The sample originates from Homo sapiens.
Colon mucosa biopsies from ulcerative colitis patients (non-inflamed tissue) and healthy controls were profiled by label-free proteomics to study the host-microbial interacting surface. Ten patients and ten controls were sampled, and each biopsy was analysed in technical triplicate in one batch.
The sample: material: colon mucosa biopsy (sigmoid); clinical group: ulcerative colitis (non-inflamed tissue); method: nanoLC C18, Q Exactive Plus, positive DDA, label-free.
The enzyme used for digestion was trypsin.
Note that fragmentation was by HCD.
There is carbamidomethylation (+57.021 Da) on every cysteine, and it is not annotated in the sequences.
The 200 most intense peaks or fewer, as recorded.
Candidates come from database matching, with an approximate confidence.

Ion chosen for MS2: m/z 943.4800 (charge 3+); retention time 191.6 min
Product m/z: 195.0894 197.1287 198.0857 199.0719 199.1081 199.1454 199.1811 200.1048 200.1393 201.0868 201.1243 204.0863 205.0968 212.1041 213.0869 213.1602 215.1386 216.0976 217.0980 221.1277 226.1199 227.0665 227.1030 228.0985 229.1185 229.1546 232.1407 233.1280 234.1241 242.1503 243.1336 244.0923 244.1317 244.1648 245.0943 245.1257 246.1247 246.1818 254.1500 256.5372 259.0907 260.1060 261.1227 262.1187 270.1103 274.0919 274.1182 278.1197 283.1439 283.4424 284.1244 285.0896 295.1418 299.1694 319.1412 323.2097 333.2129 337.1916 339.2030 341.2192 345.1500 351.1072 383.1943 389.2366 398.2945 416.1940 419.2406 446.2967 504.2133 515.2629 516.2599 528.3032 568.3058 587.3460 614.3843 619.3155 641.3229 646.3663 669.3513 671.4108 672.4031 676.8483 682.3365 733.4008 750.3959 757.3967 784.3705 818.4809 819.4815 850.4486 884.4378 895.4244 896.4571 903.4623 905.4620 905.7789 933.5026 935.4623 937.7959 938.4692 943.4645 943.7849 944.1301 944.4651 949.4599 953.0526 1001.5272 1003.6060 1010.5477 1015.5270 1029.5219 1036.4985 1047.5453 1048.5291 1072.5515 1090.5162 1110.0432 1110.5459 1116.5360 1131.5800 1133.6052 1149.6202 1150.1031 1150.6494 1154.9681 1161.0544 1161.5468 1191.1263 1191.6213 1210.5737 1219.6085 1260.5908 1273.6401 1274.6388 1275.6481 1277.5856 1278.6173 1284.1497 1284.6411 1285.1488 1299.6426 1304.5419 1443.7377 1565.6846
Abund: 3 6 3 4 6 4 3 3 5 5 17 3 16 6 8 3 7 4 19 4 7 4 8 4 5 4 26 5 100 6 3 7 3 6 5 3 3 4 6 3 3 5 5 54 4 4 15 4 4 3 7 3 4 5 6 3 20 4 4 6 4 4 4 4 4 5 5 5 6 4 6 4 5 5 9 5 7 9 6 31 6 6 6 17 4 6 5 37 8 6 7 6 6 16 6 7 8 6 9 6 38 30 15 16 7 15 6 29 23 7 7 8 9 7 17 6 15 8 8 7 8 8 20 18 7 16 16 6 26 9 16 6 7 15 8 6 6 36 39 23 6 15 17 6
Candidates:
  NFGEDMDDERLKDLFGKFGPALSVK (highly likely)
Modified residues: none | Calculated mass: 2827.3851 Da | Intensity explained: 37% | Backbone bonds with an ion: 16 of 24 | Precursor neutral mass: 2827.418 Da | Stretches of unproven order: M6-D7, E9-D13, G16-K17, P20-A21, V24-K25
Fragment assignments:
mz,ion
215.1386,y4-NH3++
226.1199,int(GPA)
229.1546,y2-NH3
234.1241,a2
246.1818,y2
262.1187,b2
319.1412,b3
333.2129,y3
339.2030,int(GPAL)
446.2967,y4
614.3843,y6
671.4108,y7
818.4809,y8
819.4815,y8 isotope
905.4620,y24+++
937.7959,prec-NH3+++
953.0526,y17++
1003.6060,y10
1010.5477,y18++
1133.6052,y20++
1150.6494,y11
1191.1263,y21++
1284.1497,y23++
1284.6411,y23++ isotope
1285.1488,y23++ 2nd isotope
1304.5419,b11-H2O
1565.6846,b13